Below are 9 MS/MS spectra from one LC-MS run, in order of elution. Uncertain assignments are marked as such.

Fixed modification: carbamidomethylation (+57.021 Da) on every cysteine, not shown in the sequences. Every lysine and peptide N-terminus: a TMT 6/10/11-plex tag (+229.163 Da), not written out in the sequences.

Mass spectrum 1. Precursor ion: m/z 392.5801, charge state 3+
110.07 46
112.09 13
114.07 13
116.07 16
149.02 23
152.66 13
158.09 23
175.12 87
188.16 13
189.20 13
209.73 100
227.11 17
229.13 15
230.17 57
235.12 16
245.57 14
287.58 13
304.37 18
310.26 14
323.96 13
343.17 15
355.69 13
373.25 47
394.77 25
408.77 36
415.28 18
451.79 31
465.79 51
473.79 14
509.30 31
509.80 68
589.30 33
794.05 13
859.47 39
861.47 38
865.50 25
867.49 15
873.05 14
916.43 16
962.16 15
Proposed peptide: no confident match

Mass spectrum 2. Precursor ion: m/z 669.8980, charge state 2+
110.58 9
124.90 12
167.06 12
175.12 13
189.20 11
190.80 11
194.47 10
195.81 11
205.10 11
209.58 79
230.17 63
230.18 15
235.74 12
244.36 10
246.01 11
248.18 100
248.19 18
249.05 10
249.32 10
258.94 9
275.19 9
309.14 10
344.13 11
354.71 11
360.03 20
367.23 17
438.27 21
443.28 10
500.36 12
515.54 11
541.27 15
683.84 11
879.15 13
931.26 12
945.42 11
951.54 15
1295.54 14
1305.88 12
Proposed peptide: unassigned

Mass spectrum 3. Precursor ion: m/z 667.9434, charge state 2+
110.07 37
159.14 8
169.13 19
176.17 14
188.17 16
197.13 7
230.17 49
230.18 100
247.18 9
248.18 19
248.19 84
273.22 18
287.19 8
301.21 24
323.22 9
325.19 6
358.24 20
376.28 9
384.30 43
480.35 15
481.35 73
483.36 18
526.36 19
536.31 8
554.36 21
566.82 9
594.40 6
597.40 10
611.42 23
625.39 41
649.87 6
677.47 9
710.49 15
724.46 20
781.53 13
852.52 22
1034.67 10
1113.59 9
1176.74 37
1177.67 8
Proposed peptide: no confident match

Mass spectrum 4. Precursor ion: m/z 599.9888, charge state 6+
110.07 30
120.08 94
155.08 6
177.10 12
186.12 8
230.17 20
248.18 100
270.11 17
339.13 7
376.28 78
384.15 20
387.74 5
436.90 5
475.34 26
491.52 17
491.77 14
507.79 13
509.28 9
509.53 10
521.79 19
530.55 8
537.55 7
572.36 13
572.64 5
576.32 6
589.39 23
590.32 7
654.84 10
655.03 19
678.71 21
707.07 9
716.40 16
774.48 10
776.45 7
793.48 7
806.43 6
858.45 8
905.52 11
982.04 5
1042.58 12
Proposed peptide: unassigned

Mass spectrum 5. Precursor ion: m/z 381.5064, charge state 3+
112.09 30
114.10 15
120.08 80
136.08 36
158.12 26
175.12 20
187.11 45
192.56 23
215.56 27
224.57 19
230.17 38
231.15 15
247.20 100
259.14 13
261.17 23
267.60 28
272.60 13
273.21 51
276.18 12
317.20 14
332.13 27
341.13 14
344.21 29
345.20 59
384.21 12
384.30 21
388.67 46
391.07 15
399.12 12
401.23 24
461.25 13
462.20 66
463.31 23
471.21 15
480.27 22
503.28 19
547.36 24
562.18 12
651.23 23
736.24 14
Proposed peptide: unassigned

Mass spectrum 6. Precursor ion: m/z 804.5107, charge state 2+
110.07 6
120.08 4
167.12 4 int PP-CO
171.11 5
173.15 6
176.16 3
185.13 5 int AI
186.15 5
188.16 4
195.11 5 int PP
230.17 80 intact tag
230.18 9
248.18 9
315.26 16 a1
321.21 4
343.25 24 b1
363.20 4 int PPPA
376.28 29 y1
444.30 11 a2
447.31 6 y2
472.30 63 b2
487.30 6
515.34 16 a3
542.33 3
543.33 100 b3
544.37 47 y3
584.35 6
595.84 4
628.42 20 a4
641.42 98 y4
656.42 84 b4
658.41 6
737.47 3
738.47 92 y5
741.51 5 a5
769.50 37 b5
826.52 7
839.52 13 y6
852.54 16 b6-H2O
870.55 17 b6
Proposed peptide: LEAIITPPPAK
ID confidence: almost certain
Modified residues: only the fixed ones
Molecular formula: C70[13C]8H132N14[15N]2O19
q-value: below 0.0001

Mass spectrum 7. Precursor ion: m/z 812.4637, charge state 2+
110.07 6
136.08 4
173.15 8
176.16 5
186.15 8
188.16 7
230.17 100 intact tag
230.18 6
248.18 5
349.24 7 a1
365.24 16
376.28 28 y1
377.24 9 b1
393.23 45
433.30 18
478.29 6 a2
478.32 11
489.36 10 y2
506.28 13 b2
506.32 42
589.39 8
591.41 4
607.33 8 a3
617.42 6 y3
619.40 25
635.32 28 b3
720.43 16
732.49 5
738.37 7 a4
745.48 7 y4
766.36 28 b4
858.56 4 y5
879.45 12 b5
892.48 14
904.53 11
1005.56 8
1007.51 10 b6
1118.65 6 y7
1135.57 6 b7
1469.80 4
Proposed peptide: FEEMIQQIK
ID confidence: almost certain
Modified residues: only the fixed ones
Molecular formula: C68[13C]8H124N14[15N]2O20S
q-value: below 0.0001
Likely interfering peptide: YIIIGDMGVGK, charge 2, m/z 812.48; its peaks: y2 433.30, b2 506.32, y4 589.39, b3 619.40, y5 720.43, b4 732.49, y7 892.48, b6 904.53, y8 1005.56

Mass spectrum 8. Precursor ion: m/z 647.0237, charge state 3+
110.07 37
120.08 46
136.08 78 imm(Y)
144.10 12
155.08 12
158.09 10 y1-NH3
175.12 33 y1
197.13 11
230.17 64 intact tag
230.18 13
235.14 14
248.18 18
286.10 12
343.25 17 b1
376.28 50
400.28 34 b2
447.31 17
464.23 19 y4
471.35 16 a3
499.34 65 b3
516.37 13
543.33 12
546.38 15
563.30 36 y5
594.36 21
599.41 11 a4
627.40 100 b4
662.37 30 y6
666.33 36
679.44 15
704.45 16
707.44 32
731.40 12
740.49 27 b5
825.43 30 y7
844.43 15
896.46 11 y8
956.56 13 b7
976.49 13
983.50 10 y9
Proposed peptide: IGVQLTDSAYVVASMR
ID confidence: almost certain
Modified residues: only the fixed ones
Molecular formula: C82[13C]4H144N21[15N]O26S
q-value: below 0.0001
Likely interfering peptide: DYSAPVNFISAGLK, charge 3, m/z 647.37; its peaks: y1 376.28, y3 546.38, b4 666.33, y5 704.45, b7 976.49

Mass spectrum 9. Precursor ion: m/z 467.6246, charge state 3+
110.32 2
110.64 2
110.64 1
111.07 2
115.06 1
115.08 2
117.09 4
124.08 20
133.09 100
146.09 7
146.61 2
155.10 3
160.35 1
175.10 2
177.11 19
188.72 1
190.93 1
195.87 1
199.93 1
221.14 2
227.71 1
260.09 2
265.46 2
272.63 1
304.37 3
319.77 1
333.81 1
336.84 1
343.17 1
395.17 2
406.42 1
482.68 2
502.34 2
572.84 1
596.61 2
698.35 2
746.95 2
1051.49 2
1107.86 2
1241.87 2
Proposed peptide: none found

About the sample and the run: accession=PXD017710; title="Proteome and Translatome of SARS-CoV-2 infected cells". Derived from Homo sapiens. Methanol/chloroform precipitation, urea lysis, LysC/trypsin digestion, C18 SepPak desalting, TMT labelling, pooling, high-pH reversed-phase fractionation (8 fractions); Q Exactive HF. For digestion, trypsin was used. MS instrument: Q Exactive HF | fragmentation: HCD.